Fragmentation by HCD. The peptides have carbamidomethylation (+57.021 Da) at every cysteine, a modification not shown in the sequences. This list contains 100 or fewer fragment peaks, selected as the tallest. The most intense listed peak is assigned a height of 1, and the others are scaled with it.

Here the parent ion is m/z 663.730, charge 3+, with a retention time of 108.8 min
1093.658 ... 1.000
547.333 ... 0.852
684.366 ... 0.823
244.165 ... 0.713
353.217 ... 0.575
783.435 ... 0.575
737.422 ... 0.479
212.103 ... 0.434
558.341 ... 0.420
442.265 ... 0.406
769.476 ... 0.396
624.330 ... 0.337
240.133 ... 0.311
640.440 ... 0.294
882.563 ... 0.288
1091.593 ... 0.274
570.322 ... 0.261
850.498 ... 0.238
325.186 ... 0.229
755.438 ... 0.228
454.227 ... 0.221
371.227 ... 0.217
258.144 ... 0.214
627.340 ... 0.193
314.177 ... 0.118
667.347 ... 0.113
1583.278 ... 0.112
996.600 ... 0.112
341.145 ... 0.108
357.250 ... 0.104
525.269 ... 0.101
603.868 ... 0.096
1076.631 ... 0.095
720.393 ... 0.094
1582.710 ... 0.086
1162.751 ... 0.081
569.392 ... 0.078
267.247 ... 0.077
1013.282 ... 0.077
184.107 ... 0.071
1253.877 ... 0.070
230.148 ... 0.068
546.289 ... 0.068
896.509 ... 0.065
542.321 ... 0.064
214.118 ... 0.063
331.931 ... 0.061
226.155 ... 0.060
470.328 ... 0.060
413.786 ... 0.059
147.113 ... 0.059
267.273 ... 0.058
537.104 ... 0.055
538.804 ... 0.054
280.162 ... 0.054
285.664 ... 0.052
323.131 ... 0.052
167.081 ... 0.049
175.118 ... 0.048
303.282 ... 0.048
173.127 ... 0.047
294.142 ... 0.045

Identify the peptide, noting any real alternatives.
GVTIAQGGVLPNIQ(+0.98)AVLLPK (99%)

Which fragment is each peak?
1093.658 [y10+], 547.333 [y10++], 684.366 [b8+], 244.165 [y2+], 353.217 [b4-H2O+], 783.435 [b9+], 212.103 [internal PN], 442.265 [b5+], 769.476 [y7+], 624.330 [internal PNIQ(+0.98)AV], 240.133 [b3-H2O+], 640.440 [y6+], 882.563 [y8+], 570.322 [b6+], 325.186 [internal LPN], 755.438 [a9+], 454.227 [internal PNIQ(+0.98)], 371.227 [b4+], 258.144 [b3+], 627.340 [b7+], 667.347 [b8-NH3+], 996.600 [y9+], 357.250 [y3+], 603.868 [y11++], 1076.631 [y10-NH3+], 569.392 [y5+], 184.107 [internal PN-CO], 230.148 [a3+], 896.509 [b10+], 214.118 [internal GGV], 226.155 [y2-H2O+], 470.328 [y4+], 147.113 [y1+]

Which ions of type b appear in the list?
b3, b4, b5, b6, b7, b8, b9 and b10.

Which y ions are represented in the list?
y1, y2, y3, y4, y5, y6, y7, y8, y9, y10 and y11.

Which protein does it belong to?
Histone H2A type 1-A (H2AC1, Q96QV6), residues 100 to 119; number of other genes with the same peptide: 2.

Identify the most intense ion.
For m/z 1093.658, the assignment is y10+: the last 10 residues (PNIQAVLLPK), charge 1+.